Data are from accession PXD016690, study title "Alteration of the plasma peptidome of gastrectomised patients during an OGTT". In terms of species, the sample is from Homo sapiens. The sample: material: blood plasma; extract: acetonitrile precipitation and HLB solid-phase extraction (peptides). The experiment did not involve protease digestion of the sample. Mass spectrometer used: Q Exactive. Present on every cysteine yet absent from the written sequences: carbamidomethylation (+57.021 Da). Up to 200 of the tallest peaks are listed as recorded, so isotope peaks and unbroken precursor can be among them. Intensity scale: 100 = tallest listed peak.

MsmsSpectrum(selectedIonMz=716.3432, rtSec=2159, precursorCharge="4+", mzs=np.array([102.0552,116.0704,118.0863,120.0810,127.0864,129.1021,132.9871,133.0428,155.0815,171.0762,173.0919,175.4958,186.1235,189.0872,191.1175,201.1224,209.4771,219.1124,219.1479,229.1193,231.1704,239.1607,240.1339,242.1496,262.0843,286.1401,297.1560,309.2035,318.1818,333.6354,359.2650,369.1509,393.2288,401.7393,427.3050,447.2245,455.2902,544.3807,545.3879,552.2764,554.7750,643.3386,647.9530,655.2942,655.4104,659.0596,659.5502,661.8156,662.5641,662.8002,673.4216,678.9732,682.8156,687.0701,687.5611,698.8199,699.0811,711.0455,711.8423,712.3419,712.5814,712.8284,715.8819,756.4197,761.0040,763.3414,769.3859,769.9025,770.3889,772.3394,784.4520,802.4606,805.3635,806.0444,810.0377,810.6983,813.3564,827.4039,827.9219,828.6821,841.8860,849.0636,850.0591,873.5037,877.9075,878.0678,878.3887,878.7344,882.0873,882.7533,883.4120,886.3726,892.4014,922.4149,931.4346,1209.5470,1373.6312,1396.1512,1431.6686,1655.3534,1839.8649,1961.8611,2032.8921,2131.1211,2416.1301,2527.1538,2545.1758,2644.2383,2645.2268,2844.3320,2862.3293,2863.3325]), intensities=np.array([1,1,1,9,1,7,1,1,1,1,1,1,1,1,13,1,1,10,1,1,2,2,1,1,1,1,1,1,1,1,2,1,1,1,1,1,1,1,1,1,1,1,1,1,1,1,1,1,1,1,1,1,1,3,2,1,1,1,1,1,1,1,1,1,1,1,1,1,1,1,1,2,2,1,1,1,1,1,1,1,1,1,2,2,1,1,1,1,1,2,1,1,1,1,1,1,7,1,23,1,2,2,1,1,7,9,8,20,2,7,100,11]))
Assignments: y1 +V at 118.09; y2 +L at 231.17; y3 +K at 359.27; y5 +GK at 544.38; y6 +E at 673.42; y7 +E at 802.46; y7 2+ at 401.74; y8 +A at 873.50; y13 2+ at 769.90; y14 2+ +D at 827.40; y16 +AD at 1839.86; y19 3+ +CCK at 763.34; y20 +K at 2416.13; y20 3+ at 806.04; y21 +E at 2545.18; y21 3+ at 849.06; y22 +V at 2644.24; y22 3+ at 882.09; y22 4+ at 661.82; y23 2+ +F at 1396.15; b2 +AF at 219.11; b3 +V at 318.18; b4 +E at 447.22; b10 at 1209.55; b14 2+ at 841.89; b22 3+ at 878.07; y6-H2O at 655.41; y7-H2O at 784.45; y7-NH3 2+ at 393.23; y21-H2O at 2527.15; a2 at 191.12; p-H2O 4+ at 711.84; p 2+ at 1431.67; p at 2862.33; int. GKKL at 427.31; immonium E at 102.06; immonium F at 120.08; immonium C(cam) at 133.04; y5 iso1 at 545.39; y22 iso1 at 2645.23; p iso1 at 2863.33
Leading candidate: AFVEKCCKADDKETCFAEEGKKLV (good, 90%)
Modified residues: only the fixed ones | Share of listed intensity explained: 77% | Bond coverage: 16 of 23 | From protein: Albumin (ALB, P02768) | Protein's organism: Homo sapiens | Observed mass: 2861.344 Da | Order not shown by the fragments: C6-K8, A9-D10, K12-T14, C15-F16, G20-K21